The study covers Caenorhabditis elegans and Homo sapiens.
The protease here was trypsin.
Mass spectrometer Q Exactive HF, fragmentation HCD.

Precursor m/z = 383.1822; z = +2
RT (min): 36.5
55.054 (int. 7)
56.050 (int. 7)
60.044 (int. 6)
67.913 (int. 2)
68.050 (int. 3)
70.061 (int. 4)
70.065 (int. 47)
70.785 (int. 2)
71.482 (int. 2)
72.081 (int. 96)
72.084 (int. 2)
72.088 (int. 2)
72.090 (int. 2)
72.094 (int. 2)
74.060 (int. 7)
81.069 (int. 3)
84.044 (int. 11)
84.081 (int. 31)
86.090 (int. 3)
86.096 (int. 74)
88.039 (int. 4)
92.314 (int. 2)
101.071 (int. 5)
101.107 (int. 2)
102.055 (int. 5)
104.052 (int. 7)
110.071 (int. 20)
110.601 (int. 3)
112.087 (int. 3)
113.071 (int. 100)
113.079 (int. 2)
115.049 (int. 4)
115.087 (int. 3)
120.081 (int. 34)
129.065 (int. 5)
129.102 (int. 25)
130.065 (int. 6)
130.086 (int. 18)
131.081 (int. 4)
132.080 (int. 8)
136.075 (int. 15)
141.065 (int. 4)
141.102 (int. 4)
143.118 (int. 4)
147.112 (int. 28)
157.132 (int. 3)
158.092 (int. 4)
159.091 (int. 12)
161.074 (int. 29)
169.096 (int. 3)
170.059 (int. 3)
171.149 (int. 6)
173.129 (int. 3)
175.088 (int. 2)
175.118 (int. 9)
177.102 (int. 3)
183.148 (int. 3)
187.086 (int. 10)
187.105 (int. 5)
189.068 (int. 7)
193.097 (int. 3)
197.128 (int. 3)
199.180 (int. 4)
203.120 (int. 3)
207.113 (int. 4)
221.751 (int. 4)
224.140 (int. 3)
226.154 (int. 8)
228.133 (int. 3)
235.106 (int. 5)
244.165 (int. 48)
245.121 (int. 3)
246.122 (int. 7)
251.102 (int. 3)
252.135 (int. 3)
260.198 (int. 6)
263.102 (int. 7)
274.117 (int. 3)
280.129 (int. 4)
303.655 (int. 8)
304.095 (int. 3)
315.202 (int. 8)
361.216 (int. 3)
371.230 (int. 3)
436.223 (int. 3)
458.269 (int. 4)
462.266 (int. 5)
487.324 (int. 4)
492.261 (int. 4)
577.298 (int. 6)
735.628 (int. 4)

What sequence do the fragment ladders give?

The precursor is at m/z 383.1822, its charge is 2+, and its neutral mass is 764.350 Da.

y ions in order from the C-terminus, measured from water plus a proton (19.018):
y1 147.112: +128.094 = K
y2 244.165: +97.053 = P
y3 315.202: +71.037 = A
y4 462.266: +147.064 = F
y5 577.298: +115.032 = D
Last y ion to MH+: 188.06 = a gap, perhaps G + M

b series (read from the N-terminus; start 1.007, a proton):
b2 189.068: +188.061 = a gap, perhaps G + M, or S + T
b3 304.095: +115.027 = D

From these steps alone: <gap 188.061>DFAPK.

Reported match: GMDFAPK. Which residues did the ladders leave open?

GM accounts for the 188.061 gap (calc. 188.062).
Its calculated mass is 764.353 Da, and the precursor gives 764.350.

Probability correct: 0.99
Labelled peaks:
* 70.065 = P immonium
* 84.081 = K-NH3 immonium
* 88.039 = D immonium
* 101.107 = K immonium
* 104.052 = M immonium
* 120.081 = F immonium
* 129.102 = y1-H2O
* 130.086 = y1-NH3
* 147.112 = y1
* 161.074 = a2
* 189.068 = b2
* 226.154 = y2-H2O
* 244.165 = y2
* 304.095 = b3
* 315.202 = y3
* 462.266 = y4
* 577.298 = y5